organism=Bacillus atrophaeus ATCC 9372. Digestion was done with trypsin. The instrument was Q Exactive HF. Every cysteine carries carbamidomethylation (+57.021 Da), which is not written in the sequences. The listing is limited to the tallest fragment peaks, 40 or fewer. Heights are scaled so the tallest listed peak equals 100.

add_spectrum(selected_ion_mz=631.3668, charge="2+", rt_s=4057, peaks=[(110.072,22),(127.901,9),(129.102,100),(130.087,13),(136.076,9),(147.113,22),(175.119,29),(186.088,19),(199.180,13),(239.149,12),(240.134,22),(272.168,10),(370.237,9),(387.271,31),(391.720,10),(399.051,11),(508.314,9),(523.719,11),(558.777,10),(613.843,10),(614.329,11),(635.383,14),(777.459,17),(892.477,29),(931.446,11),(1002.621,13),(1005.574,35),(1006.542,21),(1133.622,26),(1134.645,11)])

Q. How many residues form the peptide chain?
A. The peptide is 11 residues long.

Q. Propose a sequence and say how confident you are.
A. KQLDAAIAYIR
Confidence: secure, 99%

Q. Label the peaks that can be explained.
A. 1005.574 is y9, 175.119 is y1, 892.477 is y8, 1133.622 is y10, 240.134 is b2-NH3, 777.459 is y7, 635.383 is y5, 239.149 is b2-H2O, 136.076 is imm Y, 370.237 is b3

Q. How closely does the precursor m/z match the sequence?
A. Theoretical m/z 631.3668; mass error 0.0 ppm.